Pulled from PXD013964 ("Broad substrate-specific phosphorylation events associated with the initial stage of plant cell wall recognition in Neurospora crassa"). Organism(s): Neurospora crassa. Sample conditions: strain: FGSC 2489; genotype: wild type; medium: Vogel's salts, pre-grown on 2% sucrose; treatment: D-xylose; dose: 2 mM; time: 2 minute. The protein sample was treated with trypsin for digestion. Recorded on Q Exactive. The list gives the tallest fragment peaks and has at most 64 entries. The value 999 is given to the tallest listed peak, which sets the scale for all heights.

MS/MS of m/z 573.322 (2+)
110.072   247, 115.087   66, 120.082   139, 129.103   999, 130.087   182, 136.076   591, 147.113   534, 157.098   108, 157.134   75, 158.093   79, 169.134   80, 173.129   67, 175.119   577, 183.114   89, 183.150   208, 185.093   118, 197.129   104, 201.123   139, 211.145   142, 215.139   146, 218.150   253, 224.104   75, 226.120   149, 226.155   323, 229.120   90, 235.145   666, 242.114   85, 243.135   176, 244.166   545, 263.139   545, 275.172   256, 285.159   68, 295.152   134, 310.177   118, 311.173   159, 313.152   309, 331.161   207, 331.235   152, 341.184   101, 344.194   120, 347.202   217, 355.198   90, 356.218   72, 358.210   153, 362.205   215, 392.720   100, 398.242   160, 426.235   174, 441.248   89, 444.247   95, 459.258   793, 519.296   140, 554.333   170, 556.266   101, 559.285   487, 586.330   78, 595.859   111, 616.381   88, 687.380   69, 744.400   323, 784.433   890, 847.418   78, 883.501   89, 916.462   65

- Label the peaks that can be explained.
  y1 (175.119), y3 (347.202), y5 (559.285), y6 (687.380), y6^2 (344.194), y7 (784.433), y7^2 (392.720), y8 (883.501), b2 (263.139), b3 (362.205), b4 (459.258), y1-NH3 (158.093), b4-H2O (441.248), a2 (235.145), int(KPD) (341.184), imm. Y (136.076)

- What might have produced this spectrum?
  VYVPKPDATR - 99%

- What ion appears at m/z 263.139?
  The peak at m/z 263.139 comes from b2, that is, the first 2 residues (VY), charge 1+.

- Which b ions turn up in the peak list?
  b2, b3 and b4.

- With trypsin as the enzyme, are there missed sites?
  No missed sites.

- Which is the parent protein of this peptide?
  Imidazole glycerol phosphate synthase hisHF (his-6, Q1K5X9), residues 407 to 416.